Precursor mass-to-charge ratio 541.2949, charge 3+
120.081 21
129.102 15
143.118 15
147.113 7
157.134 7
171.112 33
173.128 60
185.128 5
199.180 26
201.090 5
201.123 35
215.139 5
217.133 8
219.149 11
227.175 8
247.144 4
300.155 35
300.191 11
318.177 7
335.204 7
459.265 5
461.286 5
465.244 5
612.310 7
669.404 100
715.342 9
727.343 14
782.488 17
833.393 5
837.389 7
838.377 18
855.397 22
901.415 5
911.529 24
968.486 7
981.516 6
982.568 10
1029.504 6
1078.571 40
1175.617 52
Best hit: SLVFPPGSNYVWKK
Posterior probability: 0.99
Not ruled out: none close
Mods: none | Chemical formula: C79H116N18O19 | Error: -2.2 ppm | Matched intensity: 37% | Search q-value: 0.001 | Protein match: Uncharacterized protein (SMACR_12071, A0A8S8ZY69) | Location: 952-965 | Taxon: Sordaria macrospora | Order not fixed by the main ion series: S1-L2, G7-V11, W12-K13
Fragment assignments: 120.081 (imm(F)) | 129.102 (y1-H2O) | 147.113 (y1) | 173.128 (a2) | 201.123 (b2) | 300.191 (b3) | 461.286 (y3) | 981.516 (y8) | 1078.571 (y9) | 1175.617 (y10)
Probably mixed in: VAELPLNLGR [z=2] - 171.112 (b2) | 300.155 (b3) | 459.265 (y4) | 669.404 (y6) | 782.488 (y7) | 911.529 (y8) | 982.568 (y9)

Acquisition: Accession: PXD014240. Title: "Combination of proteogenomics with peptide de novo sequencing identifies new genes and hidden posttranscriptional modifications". Sampled organism(s): Sordaria macrospora. Sample details: strain: R19027 (wild type); genotype: wild type; genome: PRJNA391581; material: mycelium; time: 7 days; medium: BMM liquid medium; method: trypsin digestion, pH 8. Digestion was done with trypsin.